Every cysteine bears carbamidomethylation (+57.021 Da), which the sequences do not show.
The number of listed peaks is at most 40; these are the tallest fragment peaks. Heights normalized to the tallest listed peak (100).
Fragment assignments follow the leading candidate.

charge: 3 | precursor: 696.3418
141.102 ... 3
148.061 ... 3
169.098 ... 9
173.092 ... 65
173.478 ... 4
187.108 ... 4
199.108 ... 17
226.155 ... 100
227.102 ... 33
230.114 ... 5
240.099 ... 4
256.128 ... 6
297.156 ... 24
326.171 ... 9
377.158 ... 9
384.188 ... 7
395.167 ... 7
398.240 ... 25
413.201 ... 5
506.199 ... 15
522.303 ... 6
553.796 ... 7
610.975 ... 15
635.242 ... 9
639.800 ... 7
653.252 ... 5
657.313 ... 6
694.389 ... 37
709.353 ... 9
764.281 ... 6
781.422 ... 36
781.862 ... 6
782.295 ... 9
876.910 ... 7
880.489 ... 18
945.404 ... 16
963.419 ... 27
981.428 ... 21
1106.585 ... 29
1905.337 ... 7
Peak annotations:
* 173.09 = y2
* 398.24 = y4
* 694.39 = y7
* 781.42 = y8
* 880.49 = y9
* 1106.59 = y11
* 553.80 = y11++
* 395.17 = b3
* 653.25 = b5
* 782.30 = b6
* 981.43 = b8
* 240.10 = b2-H2O
* 377.16 = b3-H2O
* 506.20 = b4-H2O
* 635.24 = b5-H2O
* 764.28 = b6-H2O
* 963.42 = b8-H2O
* 230.11 = a2
* 141.10 = internal-AP-CO
* 169.10 = internal-AP
* 187.11 = internal-VS
* 199.11 = internal-PE-CO
* 226.16 = internal-PK
* 227.10 = internal-PE
* 256.13 = internal-SPA
* 297.16 = internal-PAQ
* 326.17 = internal-PEV
* 384.19 = internal-SPAQ
* 413.20 = internal-PEVS
* 522.30 = internal-PAQPK
Call: EQHEEEKAPEVSPAQPKPG, confident, 99%
Monoisotopic mass: 2085.9967 Da | Precursor mass error: +3.3 ppm | Share of listed intensity explained: 87% | Source protein: Protein PRRC2C (Prrc2c, Q3TLH4) | Position in protein: 91-109 | Observed mass: 2086.004 Da | Order not shown by the fragments: E1-H3, K7-A8, P9-E10, P13-Q15, P16-K17, P18-G19

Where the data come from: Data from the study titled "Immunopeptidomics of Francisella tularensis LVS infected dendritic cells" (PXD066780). The spectra come from peptides that were not subjected to protease digestion. Acquired on Q Exactive.